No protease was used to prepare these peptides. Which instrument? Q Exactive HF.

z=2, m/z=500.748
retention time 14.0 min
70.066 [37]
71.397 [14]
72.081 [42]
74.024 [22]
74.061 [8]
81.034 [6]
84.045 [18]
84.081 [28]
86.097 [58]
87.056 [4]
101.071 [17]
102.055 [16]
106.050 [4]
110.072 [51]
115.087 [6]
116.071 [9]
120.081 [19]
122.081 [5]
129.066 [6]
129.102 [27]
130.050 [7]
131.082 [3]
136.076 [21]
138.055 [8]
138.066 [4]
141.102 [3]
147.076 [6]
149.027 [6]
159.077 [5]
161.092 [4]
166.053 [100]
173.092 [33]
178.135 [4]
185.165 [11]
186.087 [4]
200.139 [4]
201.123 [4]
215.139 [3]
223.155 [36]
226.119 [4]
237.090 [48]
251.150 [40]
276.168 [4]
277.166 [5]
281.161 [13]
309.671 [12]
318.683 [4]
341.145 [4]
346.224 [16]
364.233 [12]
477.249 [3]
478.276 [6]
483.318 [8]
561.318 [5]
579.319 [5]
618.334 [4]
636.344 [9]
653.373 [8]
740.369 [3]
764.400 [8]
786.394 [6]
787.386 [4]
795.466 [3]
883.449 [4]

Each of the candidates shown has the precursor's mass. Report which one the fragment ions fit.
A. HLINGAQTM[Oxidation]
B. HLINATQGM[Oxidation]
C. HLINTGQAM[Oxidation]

The peptide is HLINTGQAM[Oxidation] (C).

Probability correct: 0.99
What each peak is: [(166.053, "y1"), (237.090, "y2"), (251.150, "b2"), (364.233, "b3"), (478.276, "b4"), (579.319, "b5"), (636.344, "b6"), (764.400, "b7"), (102.055, "y1-CH4SO"), (173.092, "y2-CH4SO"), (346.224, "b3-H2O"), (561.318, "b5-H2O"), (281.161, "b5-H2O++"), (618.334, "b6-H2O"), (309.671, "b6-H2O++"), (223.155, "a2"), (131.082, "int TG-CO"), (159.077, "int TG"), (186.087, "int GQ"), (74.061, "imm T"), (84.045, "imm Q-NH3"), (86.097, "imm L/I"), (87.056, "imm N"), (101.071, "imm Q"), (110.072, "imm H")]